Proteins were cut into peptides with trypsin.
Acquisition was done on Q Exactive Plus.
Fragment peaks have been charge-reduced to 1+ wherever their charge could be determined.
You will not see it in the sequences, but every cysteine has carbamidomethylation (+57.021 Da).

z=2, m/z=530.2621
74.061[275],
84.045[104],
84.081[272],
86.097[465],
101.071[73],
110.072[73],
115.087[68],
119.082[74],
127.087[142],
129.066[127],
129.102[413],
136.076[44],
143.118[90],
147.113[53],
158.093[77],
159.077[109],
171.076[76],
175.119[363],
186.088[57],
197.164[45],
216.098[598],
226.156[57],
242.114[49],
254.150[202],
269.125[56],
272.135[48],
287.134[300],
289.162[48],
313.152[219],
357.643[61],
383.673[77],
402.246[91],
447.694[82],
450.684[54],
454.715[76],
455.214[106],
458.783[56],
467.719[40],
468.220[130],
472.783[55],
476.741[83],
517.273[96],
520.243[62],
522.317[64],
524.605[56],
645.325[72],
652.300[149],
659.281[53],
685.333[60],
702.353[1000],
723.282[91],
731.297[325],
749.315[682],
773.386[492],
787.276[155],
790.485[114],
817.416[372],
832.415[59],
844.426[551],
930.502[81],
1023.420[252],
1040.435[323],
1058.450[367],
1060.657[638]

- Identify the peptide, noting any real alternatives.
  TNAAGQDLNR
Confidence in the match: 99%

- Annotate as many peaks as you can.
  74.061 is a1; 84.045 is Imm-Q-NH3; 86.097 is Imm-L/I; 101.071 is Imm-Q; 158.093 is y1-NH3; 175.119 is y1; 216.098 is b2; 269.125 is b3-H2O; 272.135 is y2-NH3; 287.134 is b3; 289.162 is y2; 402.246 is y3; 517.273 is y4; 645.325 is y5; 702.353 is y6; 773.386 is y7; 844.426 is y8

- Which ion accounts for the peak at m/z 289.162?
  The peak at m/z 289.162 is y2: the last 2 residues (NR), charge 1+.